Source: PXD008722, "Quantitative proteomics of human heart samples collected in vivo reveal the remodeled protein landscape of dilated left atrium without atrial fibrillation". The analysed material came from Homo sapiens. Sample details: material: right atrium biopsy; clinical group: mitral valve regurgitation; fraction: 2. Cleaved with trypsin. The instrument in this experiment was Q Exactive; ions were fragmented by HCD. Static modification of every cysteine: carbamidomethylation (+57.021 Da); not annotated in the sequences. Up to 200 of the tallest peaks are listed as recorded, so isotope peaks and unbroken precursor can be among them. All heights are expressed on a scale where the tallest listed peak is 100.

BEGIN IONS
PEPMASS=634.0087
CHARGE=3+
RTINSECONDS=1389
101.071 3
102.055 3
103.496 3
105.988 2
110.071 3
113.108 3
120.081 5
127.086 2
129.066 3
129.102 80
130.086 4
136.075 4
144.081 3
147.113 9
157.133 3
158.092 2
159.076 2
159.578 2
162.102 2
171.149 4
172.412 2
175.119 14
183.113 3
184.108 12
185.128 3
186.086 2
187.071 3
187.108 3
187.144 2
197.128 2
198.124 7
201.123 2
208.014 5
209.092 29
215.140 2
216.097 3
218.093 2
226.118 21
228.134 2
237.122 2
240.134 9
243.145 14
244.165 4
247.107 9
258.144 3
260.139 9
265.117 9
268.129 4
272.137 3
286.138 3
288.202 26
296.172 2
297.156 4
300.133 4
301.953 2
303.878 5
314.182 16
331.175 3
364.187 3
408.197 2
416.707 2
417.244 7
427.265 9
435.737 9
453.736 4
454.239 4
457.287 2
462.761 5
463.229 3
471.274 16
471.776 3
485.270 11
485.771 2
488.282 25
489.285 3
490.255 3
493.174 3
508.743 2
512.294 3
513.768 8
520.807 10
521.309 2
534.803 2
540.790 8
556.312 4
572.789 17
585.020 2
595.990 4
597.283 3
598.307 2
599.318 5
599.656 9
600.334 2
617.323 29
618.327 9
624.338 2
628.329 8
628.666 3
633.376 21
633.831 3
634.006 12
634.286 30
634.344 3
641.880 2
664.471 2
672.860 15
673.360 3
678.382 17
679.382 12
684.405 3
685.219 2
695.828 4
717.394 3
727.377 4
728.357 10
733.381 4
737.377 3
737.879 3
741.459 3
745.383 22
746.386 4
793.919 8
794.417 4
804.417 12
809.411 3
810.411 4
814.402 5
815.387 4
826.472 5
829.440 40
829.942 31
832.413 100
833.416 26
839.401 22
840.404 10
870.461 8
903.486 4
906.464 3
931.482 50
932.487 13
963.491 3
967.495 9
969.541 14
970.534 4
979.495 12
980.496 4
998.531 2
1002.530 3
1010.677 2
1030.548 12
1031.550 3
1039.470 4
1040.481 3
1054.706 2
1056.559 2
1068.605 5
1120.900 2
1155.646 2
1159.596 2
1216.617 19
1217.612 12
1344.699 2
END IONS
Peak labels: y7+ (832.413), y8+ (931.482), y15++ (829.440), y15++ isotope (829.942), y5+ (617.323), y7+ isotope (833.416), y2+ (288.202), y4+ (488.282), y6+ (745.383), b2-NH3+ (226.118), y11+ (1216.617), b3+ (314.182), y12++ (672.860), y1+ (175.119), b9+ (969.541), b2+ (243.145), y8+ isotope (932.487), parent+++ (634.006), y11+ isotope (1217.612), y9+ (1030.548), b9++ (485.270), y6-NH3+ (728.357), b4+ (427.265), b8++ (435.737), internal EK-H2O (240.134), y5+ isotope (618.327), parent-NH3+++ (628.329), b8+ (870.461), y14++ (793.919), y3+ (417.244), y5-H2O+ (599.318), y7-H2O+ (814.402), b10+ (1068.605), b3-NH3+ (297.156), y6+ isotope (746.386), y7-NH3+ (815.387), y14++ isotope (794.417), internal GEV-H2O (268.129), y6-H2O+ (727.377), y16+++ (595.990), b14-H2O++ (733.381), b5+ (556.312), parent-NH3+++ isotope (628.666), imm(Q) (101.071), internal AI (185.128), internal SQ (216.097), parent+++ isotope (634.344), internal VS (187.108), internal EK (258.144), imm(E) (102.055), internal GE (187.071), internal GEV (286.138), internal AI-CO (157.133), y12++ isotope (673.360), y13++ (737.377), b6+ (684.405), y6-H2O++ (364.187), y4+ isotope (489.285), y13++ isotope (737.879), y9+ isotope (1031.550), y12+ (1344.699), y1-NH3+ (158.092), b10++ (534.803), y10+ (1159.596), b9++ isotope (485.771), y7-NH3++ (408.197), b3-H2O+ (296.172), internal GE-CO (159.076), y7++ (416.707)
Top hit: NKAIEKGEVVSQEAELR
Reliability: confident
Close rivals: none
Calculated monoisotopic mass: 1899.0062 Da
Error: -1.0 ppm
Matched intensity: 55%
Bond coverage: 16 of 16
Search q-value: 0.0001
Protein match: Filamin-A-interacting protein 1 (FILIP1, Q7Z7B0)
Neutral mass: 1899.004 Da
Residues whose order the peaks leave open: none